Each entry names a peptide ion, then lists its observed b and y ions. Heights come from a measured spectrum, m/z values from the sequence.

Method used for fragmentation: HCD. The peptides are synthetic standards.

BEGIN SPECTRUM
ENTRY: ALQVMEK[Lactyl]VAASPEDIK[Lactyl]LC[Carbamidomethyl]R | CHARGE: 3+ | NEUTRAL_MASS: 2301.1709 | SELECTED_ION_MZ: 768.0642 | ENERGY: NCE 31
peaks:
175.12 100 (y1)
185.13 37 (b2)
313.19 18 (b3)
412.26 26 (b4)
436.73 13 (b7++)
448.23 5 (y3)
486.27 8 (b8++)
521.78 6 (b9++)
649.34 56 (b12++)
672.34 17 (b6)
815.93 5 (y13++)
872.45 29 (b7)
945.97 4 (y15++)
971.52 14 (b8)
1113.60 34 (b10)
1260.63 1 (y10)
1654.84 1 (b15)
END SPECTRUM

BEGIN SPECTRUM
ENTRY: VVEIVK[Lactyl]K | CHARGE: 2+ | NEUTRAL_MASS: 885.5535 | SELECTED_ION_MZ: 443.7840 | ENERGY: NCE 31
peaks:
147.11 31 (y1)
199.14 53 (b2)
328.19 14 (b3)
347.23 50 (y2)
394.25 3 (y6++)
441.27 8 (b4)
446.30 31 (y3)
559.38 32 (y4)
688.42 100 (y5)
787.49 38 (y6)
END SPECTRUM

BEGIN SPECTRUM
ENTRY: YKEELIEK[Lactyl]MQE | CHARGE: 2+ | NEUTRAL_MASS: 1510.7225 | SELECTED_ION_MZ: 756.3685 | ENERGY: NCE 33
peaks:
148.06 34 (y1)
276.12 88 (y2)
292.17 46 (b2)
407.16 52 (y3)
421.21 31 (b3)
550.25 35 (b4)
553.29 26 (b8++)
607.28 35 (y4)
663.33 61 (b5)
776.42 100 (b6)
905.46 56 (b7)
1105.58 76 (b8)
1236.62 36 (b9)
END SPECTRUM

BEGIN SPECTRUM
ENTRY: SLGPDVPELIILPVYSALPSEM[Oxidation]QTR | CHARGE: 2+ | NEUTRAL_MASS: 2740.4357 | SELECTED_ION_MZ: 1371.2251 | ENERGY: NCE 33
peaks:
175.12 19 (y1)
201.12 7 (b2)
258.14 10 (b3)
404.23 7 (y3)
470.22 14 (b5)
569.29 26 (b6)
864.39 50 (y7)
908.47 8 (b9)
1021.56 12 (b10)
1048.51 6 (y9)
1135.54 9 (y10)
1298.60 12 (y11)
1397.67 8 (y12)
1494.73 100 (y13)
1607.81 35 (y14)
1720.89 21 (y15)
1833.98 9 (y16)
END SPECTRUM

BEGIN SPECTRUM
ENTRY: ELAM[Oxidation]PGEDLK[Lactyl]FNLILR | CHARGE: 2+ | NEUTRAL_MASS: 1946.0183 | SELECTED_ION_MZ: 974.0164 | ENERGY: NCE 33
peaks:
175.12 24 (y1)
243.13 12 (b2)
288.20 9 (y2)
314.17 23 (b3)
401.29 6 (y3)
461.21 4 (b4)
514.37 2 (y4)
628.41 8 (y5)
743.92 21 (y12++)
775.48 17 (y6)
975.60 17 (y7)
1088.68 18 (y8)
1203.71 16 (y9)
1332.75 6 (y10)
1389.77 12 (y11)
1486.83 100 (y12)
END SPECTRUM

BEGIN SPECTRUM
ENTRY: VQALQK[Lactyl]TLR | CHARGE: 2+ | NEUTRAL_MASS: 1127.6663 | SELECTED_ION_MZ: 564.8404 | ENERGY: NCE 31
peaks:
175.12 75 (y1)
228.13 76 (b2)
288.20 8 (y2)
299.17 35 (b3)
359.22 2 (y5++)
389.25 7 (y3)
412.26 10 (b4)
415.76 5 (y6++)
515.31 4 (y8++)
540.31 3 (b5)
589.37 18 (y4)
717.43 32 (y5)
740.43 1 (b6)
830.51 55 (y6)
901.55 100 (y7)
954.56 1 (b8)
1029.61 5 (y8)
END SPECTRUM

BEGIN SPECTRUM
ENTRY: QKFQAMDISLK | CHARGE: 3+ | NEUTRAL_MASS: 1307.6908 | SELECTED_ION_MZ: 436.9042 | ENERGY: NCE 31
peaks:
147.11 100 (y1)
257.16 6 (b2)
302.17 1 (b5++)
347.23 26 (y3)
353.69 9 (y6++)
367.69 5 (b6++)
425.20 85 (b7++)
460.31 35 (y4)
481.74 25 (b8++)
581.80 11 (b10++)
603.32 1 (b5)
734.37 6 (b6)
849.39 16 (b7)
END SPECTRUM

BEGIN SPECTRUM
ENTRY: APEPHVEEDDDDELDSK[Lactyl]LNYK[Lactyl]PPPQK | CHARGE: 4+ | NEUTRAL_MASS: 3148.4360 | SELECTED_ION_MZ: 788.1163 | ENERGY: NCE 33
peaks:
147.11 18 (y1)
169.10 10 (b2)
298.14 16 (b3)
372.22 16 (y3)
469.28 24 (y4)
532.25 7 (b5)
566.33 100 (y5)
631.32 14 (b6)
894.40 5 (b22+++)
951.44 5 (y23+++)
1192.51 4 (b20++)
1349.51 4 (b12)
END SPECTRUM

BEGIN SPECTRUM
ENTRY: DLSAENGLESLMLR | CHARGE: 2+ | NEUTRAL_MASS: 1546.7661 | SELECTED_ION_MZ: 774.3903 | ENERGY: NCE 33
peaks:
175.12 100 (y1)
229.12 55 (b2)
288.20 16 (y2)
316.15 25 (b3)
387.19 16 (b4)
419.24 28 (y3)
532.33 12 (y4)
619.36 42 (y5)
748.40 51 (y6)
861.49 27 (y7)
918.51 68 (y8)
1032.55 96 (y9)
1129.54 27 (b11)
1161.59 59 (y10)
1232.63 29 (y11)
1319.66 42 (y12)
END SPECTRUM

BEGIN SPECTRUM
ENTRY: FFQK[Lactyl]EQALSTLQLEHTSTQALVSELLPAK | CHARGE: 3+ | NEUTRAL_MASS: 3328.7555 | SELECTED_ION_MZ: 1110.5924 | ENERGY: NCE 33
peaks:
147.11 13 (y1)
218.15 10 (y2)
295.14 17 (b2)
315.20 100 (y3)
423.20 20 (b3)
428.29 17 (y4)
541.37 6 (y5)
576.29 2 (b9++)
623.32 13 (b4)
670.41 2 (y6)
752.36 4 (b5)
757.45 10 (y7)
797.94 2 (y15++)
856.51 5 (y8)
862.46 2 (y16++)
880.42 3 (b6)
951.46 4 (b7)
969.60 3 (y9)
1039.58 1 (y19++)
1040.64 3 (y10)
1064.54 2 (b8)
1081.54 3 (b18++)
1090.10 1 (y20++)
1133.62 4 (y21++)
1168.69 2 (y11)
1190.16 3 (y22++)
1225.68 2 (y23++)
1269.74 2 (y12)
1289.71 2 (y24++)
1354.23 2 (y25++)
1356.77 6 (y13)
1451.75 1 (b25++)
1457.82 6 (y14)
1594.88 7 (y15)
1723.92 4 (y16)
1837.01 3 (y17)
END SPECTRUM